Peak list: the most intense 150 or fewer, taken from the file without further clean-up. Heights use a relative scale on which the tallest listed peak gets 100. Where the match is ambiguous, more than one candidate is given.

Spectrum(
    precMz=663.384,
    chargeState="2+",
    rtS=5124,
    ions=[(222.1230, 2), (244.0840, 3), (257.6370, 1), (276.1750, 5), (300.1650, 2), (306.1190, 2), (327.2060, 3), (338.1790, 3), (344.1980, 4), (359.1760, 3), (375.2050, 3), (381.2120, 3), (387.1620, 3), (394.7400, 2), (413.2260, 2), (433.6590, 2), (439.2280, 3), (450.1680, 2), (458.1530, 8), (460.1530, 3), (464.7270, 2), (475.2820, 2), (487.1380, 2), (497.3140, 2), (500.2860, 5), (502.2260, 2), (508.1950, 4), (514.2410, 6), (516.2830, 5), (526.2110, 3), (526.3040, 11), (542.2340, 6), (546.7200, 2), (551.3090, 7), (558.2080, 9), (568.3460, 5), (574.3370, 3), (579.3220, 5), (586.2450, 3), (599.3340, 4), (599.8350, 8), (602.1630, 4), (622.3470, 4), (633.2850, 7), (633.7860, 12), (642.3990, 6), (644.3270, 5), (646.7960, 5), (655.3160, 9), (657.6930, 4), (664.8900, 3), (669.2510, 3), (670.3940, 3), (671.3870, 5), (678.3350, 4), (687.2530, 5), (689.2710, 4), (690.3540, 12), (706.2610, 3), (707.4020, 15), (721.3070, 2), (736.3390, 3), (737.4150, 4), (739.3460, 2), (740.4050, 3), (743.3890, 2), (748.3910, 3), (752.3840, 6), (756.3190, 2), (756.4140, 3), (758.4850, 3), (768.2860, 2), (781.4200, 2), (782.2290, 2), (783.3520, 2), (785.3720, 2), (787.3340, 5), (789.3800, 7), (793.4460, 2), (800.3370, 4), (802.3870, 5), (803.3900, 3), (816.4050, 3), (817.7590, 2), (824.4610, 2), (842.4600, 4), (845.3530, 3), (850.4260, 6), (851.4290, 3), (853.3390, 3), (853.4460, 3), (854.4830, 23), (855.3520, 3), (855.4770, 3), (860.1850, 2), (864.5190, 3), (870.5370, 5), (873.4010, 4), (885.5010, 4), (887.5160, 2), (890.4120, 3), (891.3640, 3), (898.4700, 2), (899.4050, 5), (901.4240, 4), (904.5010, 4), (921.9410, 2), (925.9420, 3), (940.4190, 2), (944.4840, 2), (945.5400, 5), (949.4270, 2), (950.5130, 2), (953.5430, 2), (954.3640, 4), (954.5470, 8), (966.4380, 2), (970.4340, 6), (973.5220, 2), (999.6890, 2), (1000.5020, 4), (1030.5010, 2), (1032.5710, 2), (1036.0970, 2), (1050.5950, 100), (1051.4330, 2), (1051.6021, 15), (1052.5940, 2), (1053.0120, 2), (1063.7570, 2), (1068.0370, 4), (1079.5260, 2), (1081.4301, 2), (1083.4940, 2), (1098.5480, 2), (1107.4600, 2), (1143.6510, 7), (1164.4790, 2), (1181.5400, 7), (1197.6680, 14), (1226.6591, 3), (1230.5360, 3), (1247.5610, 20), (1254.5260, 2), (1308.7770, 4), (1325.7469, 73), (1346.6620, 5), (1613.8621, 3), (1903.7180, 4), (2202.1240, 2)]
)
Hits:
1) KFPVFK(+27.99)AVSFK, 85%
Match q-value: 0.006
Protein match: Cystatin-B (CSTB, P04080)
Organism: Homo sapiens
Order not shown by the fragments: A7-V8, F10-K11
Peak labels: 381.2120 -> y3 | 551.3090 -> y5 | 707.4020 -> y6 | 854.4830 -> y7 | 953.5430 -> y8 | 1050.5950 -> y9 | 1197.6680 -> y10 | 599.3340 -> y10^2 | 276.1750 -> b2 | 945.5400 -> b8 | 1032.5710 -> b9 | 344.1980 -> int FPV | 500.2860 -> int PVFK(+27.99) | 670.3940 -> int PVFK(+27.99)AV | 1051.6021 -> y9 isotope

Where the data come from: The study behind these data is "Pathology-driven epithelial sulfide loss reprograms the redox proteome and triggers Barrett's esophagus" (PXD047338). This sample is of Homo sapiens origin. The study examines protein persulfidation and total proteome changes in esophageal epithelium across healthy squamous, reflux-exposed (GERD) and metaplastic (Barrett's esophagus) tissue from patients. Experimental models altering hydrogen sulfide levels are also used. The sample: material: esophageal biopsy. Protease: trypsin. The mass spectrometer used for acquisition was timsTOF Pro 2.